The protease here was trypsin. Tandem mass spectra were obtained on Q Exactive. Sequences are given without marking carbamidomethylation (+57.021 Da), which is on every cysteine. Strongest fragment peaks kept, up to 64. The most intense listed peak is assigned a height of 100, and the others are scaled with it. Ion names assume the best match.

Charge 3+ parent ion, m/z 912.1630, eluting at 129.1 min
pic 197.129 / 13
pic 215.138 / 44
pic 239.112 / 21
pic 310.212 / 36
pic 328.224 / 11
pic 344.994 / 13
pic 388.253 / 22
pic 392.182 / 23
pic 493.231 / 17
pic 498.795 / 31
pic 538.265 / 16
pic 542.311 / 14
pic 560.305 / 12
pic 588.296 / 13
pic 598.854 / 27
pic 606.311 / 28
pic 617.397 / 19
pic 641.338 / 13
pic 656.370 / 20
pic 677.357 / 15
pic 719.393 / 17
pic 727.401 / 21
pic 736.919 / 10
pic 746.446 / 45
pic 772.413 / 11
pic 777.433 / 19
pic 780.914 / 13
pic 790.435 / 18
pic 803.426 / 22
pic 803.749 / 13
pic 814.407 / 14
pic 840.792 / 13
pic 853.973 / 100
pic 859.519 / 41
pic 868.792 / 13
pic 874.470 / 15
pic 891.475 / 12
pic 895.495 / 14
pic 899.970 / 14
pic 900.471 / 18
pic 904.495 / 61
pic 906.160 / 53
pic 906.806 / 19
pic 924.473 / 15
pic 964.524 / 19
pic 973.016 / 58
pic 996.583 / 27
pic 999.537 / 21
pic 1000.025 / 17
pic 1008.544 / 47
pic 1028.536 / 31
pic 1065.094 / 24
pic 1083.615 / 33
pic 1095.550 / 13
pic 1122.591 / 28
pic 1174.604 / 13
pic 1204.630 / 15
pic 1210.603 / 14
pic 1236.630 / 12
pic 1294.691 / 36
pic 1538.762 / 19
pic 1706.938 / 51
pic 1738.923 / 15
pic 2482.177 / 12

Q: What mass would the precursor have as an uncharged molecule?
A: By the relation M = (m/z − 1.00728) × 3, M is 2733.467 Da.

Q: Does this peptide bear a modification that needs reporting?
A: No, none to report.

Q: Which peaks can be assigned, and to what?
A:
- y4+, 388.25
- y6+, 617.40
- y7+, 746.45
- y8+, 859.52
- y9+, 996.58
- y9++, 498.80
- y10+, 1083.62
- y10++, 542.31
- y11++, 598.85
- y12++, 656.37
- y14++, 727.40
- y17+, 1706.94
- y17++, 853.97
- y18++, 904.50
- y19++, 973.02
- y20++, 1008.54
- y21++, 1065.09
- y22++, 1122.59
- y25+++, 874.47
- b2+, 215.14
- b3+, 328.22
- b5+, 606.31
- b6+, 719.39
- b7+, 790.44
- b9+, 1028.54
- b12++, 641.34
- b15+, 1538.76
- b17+, 1738.92
- b25++, 1294.69
- y18-H2O++, 895.50
- y19-NH3++, 964.52
- y20-H2O++, 999.54
- y20-NH3++, 1000.03
- b2-H2O+, 197.13
- b3-H2O+, 310.21
- b5-H2O+, 588.30
- b7-H2O+, 772.41
- b24-NH3++, 1236.63
- p-H2O+++, 906.16
- HT internal, 239.11
- LYD internal, 392.18
- TLYD internal, 493.23

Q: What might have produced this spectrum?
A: LTLYDIAHTPGVAADLSHIETKAAVK
Confidence in the match: secure